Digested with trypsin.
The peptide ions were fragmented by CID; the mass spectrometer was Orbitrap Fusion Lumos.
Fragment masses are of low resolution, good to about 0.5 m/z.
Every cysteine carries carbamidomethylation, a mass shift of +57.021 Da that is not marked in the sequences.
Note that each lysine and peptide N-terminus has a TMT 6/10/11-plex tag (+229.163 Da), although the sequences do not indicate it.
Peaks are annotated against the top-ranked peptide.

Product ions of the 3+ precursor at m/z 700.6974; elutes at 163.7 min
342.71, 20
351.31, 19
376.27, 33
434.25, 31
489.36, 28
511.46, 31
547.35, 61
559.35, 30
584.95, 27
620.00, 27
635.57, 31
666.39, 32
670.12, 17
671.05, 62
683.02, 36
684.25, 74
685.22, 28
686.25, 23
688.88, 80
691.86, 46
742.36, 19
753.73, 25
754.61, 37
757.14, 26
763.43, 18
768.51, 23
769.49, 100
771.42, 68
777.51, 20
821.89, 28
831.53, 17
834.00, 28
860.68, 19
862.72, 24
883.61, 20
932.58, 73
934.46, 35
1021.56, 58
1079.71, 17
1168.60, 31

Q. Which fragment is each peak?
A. {"434.25": "y3", "547.35": "y4", "684.25": "y5", "342.71": "y5^2", "771.42": "y6", "934.46": "y7", "1021.56": "y8", "511.46": "y8^2", "1168.60": "y9", "584.95": "y9^2", "821.89": "y13^2", "559.35": "b3", "769.49": "b5", "932.58": "b6", "1079.71": "b7", "777.51": "b11^2", "834.00": "b12^2", "883.61": "b13^2", "768.51": "b11-18^2", "666.39": "y10^2 or y5-18", "685.22": "y5 M+1"}

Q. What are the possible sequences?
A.
  LDTPLYFSYSHLVCR (confidence 99%)